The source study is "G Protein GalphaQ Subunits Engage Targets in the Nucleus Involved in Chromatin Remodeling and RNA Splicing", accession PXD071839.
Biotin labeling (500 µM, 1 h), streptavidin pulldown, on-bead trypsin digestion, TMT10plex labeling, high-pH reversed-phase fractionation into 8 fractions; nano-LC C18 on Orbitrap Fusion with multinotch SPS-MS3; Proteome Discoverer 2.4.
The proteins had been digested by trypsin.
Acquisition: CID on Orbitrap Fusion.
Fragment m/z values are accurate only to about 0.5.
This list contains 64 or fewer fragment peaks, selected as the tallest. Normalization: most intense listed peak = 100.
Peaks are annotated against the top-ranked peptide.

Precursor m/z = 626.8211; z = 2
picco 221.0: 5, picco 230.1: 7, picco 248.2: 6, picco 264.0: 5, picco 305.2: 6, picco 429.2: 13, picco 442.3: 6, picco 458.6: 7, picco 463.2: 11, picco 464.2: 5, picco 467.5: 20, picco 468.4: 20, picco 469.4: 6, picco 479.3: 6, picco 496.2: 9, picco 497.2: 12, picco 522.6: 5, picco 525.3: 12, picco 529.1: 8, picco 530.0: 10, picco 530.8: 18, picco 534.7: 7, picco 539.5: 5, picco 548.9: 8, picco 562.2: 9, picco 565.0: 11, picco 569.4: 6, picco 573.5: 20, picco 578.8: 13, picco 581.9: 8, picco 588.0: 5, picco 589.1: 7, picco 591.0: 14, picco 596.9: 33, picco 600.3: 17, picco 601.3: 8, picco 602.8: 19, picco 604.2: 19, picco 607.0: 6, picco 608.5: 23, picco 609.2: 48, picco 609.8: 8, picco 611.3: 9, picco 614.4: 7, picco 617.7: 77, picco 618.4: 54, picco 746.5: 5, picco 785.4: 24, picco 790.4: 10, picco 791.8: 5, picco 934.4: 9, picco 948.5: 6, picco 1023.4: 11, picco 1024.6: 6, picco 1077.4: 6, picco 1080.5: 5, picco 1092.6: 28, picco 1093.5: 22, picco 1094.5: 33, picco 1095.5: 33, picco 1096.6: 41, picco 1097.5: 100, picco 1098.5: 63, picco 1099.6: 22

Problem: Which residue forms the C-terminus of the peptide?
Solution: Arginine, i.e. R.

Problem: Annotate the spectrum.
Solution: 463.2 -> y5, 497.2 -> a2, 525.3 -> b2, 600.3 -> y6, 601.3 -> y6 M+1, 617.7 -> p-H2O++, 785.4 -> y8, 790.4 -> b4, 934.4 -> b6

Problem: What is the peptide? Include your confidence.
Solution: [+304.2071]-YGQHGSGSR - 98%

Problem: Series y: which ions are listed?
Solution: y5, y6 and y8.

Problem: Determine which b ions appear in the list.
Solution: b2, b4 and b6.